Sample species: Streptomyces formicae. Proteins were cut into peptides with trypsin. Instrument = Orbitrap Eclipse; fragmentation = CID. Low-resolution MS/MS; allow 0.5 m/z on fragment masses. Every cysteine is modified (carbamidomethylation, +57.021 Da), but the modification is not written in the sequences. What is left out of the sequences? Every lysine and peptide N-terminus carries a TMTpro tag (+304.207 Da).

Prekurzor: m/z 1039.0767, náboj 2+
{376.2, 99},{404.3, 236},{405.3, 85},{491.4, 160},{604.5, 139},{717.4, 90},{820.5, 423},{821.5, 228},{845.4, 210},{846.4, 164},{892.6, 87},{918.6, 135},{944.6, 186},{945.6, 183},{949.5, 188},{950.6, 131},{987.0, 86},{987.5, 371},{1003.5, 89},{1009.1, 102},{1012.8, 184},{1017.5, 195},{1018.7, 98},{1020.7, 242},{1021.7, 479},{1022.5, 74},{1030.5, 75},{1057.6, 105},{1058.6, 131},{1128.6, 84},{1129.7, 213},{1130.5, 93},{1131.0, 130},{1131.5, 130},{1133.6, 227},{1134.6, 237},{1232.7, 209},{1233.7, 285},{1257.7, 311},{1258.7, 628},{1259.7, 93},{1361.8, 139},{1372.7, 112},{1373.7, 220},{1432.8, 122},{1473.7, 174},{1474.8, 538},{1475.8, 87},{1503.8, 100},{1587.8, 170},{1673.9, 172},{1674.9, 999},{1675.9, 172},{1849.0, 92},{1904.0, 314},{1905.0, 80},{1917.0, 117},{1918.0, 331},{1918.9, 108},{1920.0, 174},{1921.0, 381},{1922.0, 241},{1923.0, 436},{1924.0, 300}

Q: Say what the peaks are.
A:
m/z 717.4: y(7)
m/z 845.4: y(8) +Q
m/z 944.6: y(9) +V
m/z 1057.6: y(10) +L
m/z 1128.6: y(11) +A
m/z 1257.7: y(12) +E
m/z 1372.7: y(13) +D
m/z 1473.7: y(14) +T
m/z 1673.9: y(16) +SI
m/z 404.3: b(1) +V
m/z 491.4: b(2) +S
m/z 604.5: b(3) +I
m/z 820.5: b(5) +TD
m/z 949.5: b(6) +E
m/z 1020.7: b(7) +A
m/z 1133.6: b(8) +L
m/z 1232.7: b(9) +V
m/z 1003.5: b(7)-17
m/z 376.2: a(1)
m/z 405.3: b(1) iso1
m/z 821.5: b(5) iso1
m/z 950.6: b(6) iso1

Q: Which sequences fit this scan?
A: VSITDEALVQAATLADR
Estimated probability: 99%
Runners-up: n/a

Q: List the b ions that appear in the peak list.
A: b1, b2, b3, b5, b6, b7, b8 and b9.

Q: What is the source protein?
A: ATP-dependent Clp protease ATP-binding subunit (J4032_02715, A0ABY3WDC2), residues 369 to 385; number of other genes with the same peptide: 1.

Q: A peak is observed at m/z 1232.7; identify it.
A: At m/z 1232.7: b(9), corresponding to the first 9 residues (VSITDEALV), charge 1+.

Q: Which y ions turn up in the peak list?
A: y7, y8, y9, y10, y11, y12, y13, y14 and y16.